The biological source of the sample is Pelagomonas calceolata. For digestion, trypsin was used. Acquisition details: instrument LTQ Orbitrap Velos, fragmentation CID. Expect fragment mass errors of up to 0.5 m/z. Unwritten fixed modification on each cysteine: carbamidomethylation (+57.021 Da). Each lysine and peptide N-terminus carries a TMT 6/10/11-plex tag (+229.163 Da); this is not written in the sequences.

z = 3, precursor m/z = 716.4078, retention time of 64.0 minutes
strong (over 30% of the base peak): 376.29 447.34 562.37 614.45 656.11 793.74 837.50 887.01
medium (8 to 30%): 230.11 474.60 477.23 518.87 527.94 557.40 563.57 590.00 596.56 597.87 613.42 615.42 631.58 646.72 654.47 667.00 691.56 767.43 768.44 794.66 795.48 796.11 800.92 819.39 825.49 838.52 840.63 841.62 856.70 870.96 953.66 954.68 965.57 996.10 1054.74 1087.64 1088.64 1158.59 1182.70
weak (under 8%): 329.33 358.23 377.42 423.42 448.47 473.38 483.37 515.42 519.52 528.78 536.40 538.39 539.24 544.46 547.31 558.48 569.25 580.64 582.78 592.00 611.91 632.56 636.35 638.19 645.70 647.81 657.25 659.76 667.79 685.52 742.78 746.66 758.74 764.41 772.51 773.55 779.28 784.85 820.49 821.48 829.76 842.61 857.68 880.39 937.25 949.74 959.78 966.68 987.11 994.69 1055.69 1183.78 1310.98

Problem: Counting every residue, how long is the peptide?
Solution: 15 residues long.

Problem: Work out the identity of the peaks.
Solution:
* 376.29 = y1
* 447.34 = y2
* 562.37 = y3
* 837.50 = y5
* 965.57 = y6
* 547.31 = y7^2
* 597.87 = y8^2
* 654.47 = y9^2
* 767.43 = y11^2
* 515.42 = b3
* 614.45 = b4
* 840.63 = b6
* 953.66 = b7
* 477.23 = b7^2
* 1054.74 = b8
* 527.94 = b8^2
* 1182.70 = b9
* 592.00 = b9^2
* 656.11 = b10^2
* 793.74 = b12^2
* 544.46 = y3-H2O
* 518.87 = b8-H2O^2
* 377.42 = y1 M+1
* 448.47 = y2 M+1
* 615.42 = b4 M+1
* 838.52 = y5 M+1
* 841.62 = b6 M+1
* 954.68 = b7 M+1
* 966.68 = y6 M+1
* 1055.69 = b8 M+1
* 1183.78 = b9 M+1

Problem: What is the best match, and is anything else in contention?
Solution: ALTVPELTQQQFDAK
Match confidence: 0.99
Alternative assignments: none